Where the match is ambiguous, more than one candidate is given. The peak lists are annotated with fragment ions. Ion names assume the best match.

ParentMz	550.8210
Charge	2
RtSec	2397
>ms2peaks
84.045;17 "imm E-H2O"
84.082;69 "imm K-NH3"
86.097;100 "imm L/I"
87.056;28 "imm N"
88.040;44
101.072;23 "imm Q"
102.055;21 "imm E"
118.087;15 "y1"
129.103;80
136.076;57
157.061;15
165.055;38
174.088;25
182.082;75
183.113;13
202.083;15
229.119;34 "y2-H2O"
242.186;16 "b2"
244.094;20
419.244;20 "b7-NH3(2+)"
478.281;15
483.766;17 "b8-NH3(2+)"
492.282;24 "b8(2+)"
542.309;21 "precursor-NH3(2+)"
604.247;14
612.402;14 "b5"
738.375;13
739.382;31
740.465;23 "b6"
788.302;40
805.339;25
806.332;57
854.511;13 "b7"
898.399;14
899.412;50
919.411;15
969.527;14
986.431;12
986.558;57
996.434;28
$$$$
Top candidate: KLKELQNEV
Conf.: 0.99
PTMs: none; Formula: C48H85N13O16; Matched intensity: 37%; Organism: Homo sapiens

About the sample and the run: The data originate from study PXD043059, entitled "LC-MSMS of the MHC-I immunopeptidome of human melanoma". Taxonomy: Homo sapiens. Experimental condition: extract: MHC class I immunoprecipitated peptides. Which protease was used? None; the peptides were measured undigested. Data acquired on orbitrap.